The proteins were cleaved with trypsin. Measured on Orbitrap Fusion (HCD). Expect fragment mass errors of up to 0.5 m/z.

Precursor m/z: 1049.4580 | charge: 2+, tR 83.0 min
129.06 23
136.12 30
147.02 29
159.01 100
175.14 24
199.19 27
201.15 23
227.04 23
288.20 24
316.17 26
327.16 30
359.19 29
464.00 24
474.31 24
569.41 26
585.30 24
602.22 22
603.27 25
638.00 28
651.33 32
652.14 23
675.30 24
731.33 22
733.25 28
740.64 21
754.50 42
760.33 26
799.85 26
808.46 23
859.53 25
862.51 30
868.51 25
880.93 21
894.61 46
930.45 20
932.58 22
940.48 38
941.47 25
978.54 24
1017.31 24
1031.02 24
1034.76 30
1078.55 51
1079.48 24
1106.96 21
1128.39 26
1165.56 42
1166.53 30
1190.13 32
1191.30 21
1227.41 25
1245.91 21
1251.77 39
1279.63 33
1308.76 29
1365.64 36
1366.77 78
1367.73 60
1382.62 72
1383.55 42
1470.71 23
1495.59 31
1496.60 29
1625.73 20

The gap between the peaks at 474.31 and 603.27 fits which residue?
It works out to 128.96, which fits glutamate (E) (residue mass 129.04).

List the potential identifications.
GTWEELCNSSEMENEVLK [0.99]

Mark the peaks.
1382.62 (y12); 1078.55 (y9); 1383.55 (y12 isotope); 1165.56 (y10); 1365.64 (y12-17); 1279.63 (y11); 1495.59 (y13); 327.16 (b3-18); 1166.53 (y10 isotope); 862.51 (y7); 359.19 (y3); 147.02 (y1); 1496.60 (b13); 868.51 (y15-18^2); 603.27 (b5); 585.30 (b5-18 or y5-17); 1079.48 (y9 isotope); 474.31 (b4); 129.06 (y1-18); 731.33 (y6)